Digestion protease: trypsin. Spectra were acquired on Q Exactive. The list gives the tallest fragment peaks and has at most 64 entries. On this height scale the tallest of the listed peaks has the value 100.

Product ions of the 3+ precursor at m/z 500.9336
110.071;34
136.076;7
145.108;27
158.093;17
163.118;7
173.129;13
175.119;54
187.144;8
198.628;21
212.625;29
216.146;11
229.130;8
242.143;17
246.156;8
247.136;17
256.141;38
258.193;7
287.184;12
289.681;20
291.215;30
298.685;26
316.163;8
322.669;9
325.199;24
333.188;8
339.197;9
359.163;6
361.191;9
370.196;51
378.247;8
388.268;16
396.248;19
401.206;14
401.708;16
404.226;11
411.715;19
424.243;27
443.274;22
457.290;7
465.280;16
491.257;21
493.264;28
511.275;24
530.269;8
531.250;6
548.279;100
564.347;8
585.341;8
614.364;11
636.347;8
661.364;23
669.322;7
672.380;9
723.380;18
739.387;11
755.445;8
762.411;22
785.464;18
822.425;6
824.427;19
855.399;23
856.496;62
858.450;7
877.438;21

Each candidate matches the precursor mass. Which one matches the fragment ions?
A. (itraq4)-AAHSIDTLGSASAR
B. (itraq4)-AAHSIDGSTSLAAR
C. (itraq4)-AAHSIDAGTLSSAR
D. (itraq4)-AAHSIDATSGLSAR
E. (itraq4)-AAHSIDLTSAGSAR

A; (itraq4)-AAHSIDTLGSASAR.

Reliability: confident, 99%
Explained peaks:
| m/z | ion |
|---|---|
| 110.071 | imm H |
| 145.108 | whole tag |
| 158.093 | y_1-NH3 |
| 175.119 | y_1 |
| 212.625 | b_3²⁺ |
| 216.146 | b_1 |
| 229.130 | y_2-NH3 |
| 246.156 | y_2 |
| 247.136 | b_4-H2O²⁺ |
| 256.141 | b_4²⁺ |
| 287.184 | b_2 |
| 316.163 | y_3-NH3 |
| 322.669 | y_7-NH3²⁺ |
| 333.188 | y_3 |
| 361.191 | b_6-H2O²⁺ |
| 370.196 | b_6²⁺ |
| 396.248 | a_3 |
| 404.226 | y_4 |
| 411.715 | b_7-H2O²⁺ |
| 424.243 | b_3 |
| 491.257 | y_5 |
| 493.264 | b_4-H2O |
| 511.275 | b_4 |
| 530.269 | y_6-H2O |
| 531.250 | y_6-NH3 |
| 548.279 | y_6 |
| 661.364 | y_7 |
| 739.387 | b_6 |
| 762.411 | y_8 |
| 822.425 | b_7-H2O |
| 877.438 | y_9 |